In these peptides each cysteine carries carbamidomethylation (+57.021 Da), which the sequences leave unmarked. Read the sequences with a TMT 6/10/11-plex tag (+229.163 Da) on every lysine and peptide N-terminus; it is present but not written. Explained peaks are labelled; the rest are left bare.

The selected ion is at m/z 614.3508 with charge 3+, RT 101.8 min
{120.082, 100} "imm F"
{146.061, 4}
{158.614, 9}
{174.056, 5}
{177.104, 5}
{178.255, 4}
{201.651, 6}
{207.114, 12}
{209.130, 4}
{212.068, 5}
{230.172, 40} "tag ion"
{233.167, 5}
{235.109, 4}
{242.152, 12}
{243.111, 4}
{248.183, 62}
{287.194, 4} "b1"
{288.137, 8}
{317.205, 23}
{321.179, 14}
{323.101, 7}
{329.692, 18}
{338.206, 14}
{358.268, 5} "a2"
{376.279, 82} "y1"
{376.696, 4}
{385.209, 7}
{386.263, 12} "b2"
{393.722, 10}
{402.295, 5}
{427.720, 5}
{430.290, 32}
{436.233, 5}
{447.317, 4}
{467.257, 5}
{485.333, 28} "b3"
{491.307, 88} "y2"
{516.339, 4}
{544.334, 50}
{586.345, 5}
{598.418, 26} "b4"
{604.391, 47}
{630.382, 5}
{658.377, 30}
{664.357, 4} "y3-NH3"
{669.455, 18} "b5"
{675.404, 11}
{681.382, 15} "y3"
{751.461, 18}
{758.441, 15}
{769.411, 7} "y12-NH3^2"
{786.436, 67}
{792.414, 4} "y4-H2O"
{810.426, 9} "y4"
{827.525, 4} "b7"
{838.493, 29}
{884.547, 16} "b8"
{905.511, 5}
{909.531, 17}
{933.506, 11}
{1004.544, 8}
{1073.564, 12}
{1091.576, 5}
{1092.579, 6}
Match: GVVLATGGFEW(+3.99)DK (highly likely, 90%)
Modifications: oxidation to kynurenine on W11 | Monoisotopic mass: 1840.0136 Da | Backbone bonds with an ion: 11 of 12 | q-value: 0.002 | Neutral mass: 1840.031 Da | Order not fixed by the main ion series: T6-G7

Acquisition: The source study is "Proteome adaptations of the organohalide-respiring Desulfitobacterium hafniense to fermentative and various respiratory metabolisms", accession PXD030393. Sample origin: Desulfitobacterium hafniense DCB-2. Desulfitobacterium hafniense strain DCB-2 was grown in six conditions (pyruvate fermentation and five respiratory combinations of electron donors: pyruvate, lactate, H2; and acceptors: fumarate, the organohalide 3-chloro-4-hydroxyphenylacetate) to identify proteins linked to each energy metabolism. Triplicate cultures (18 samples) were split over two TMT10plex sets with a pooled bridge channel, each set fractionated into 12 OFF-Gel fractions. Sample details: strain: DCB-2; material: cells; extract: OFF-Gel peptide fraction; fraction: 02. Protease used: trypsin. How were the spectra acquired? On Orbitrap Fusion Lumos, using HCD.